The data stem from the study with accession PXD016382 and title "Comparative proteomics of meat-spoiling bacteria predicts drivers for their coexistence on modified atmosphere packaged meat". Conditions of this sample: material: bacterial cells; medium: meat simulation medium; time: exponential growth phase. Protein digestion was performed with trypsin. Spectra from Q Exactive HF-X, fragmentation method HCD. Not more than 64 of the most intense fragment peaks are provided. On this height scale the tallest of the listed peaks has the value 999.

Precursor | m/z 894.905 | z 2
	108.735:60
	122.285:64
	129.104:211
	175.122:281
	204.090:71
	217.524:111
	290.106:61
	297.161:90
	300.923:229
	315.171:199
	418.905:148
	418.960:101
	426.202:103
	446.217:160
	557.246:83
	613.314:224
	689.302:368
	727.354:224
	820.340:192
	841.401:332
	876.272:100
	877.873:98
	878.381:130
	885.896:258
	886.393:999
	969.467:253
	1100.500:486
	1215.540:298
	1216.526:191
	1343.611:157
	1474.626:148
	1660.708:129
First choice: KGEMQDMQNNGN(-17.03)GQVR - 45%; alternatively KGEMQDMQNNGNGQ(-17.03)VR - 20%; alternatively none of these - 35%
Localization is not certain.
Peaks accounted for (top candidate):
y1 175.12
y6 613.31
y7 727.35
y8 841.40
y9 969.47
y10 1100.50
y11 1215.54
y12 1343.61
y13 1474.63
y15 1660.71
b3 315.17
b4 446.22
b6 689.30
b7 820.34
b3-H2O 297.16
b5-NH3 557.25
prec-H2O^2+ 885.90
prec-NH3^2+ 886.39